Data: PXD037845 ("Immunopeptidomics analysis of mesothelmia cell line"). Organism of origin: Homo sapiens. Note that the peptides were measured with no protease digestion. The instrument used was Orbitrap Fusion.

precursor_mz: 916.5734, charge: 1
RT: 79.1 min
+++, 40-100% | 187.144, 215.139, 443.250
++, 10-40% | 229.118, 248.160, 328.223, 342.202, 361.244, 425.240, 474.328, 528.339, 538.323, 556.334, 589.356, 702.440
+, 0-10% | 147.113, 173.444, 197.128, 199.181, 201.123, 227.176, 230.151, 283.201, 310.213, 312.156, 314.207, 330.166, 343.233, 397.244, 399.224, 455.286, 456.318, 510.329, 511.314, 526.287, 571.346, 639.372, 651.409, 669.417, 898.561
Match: TIIDILTK
Assignment confidence: 0.99
Molecular formula: C42H77N9O13
Monoisotopic mass: 915.5641 Da
Precursor mass error: +2.2 ppm
Bonds covered: 6 of 7
From protein: Annexin A1 (ANXA1, P04083)
Location: 64-71
Measured neutral mass: 915.566 Da
Order not shown by the fragments: T1-I2
Peaks accounted for:
mz,ion
147.11,y1
248.16,y2
361.24,y3
474.33,y4
589.36,y5
702.44,y6
215.14,b2
328.22,b3
443.25,b4
556.33,b5
669.42,b6
230.15,y2-H2O
343.23,y3-H2O
456.32,y4-H2O
571.35,y5-H2O
425.24,b4-H2O
538.32,b5-H2O
651.41,b6-H2O
187.14,a2
528.34,a5
898.56,p-H2O
199.18,int(II-CO)
201.12,int(ID-CO)
227.18,int(II)
229.12,int(ID)
342.20,int(IID)
455.29,int(IIDI)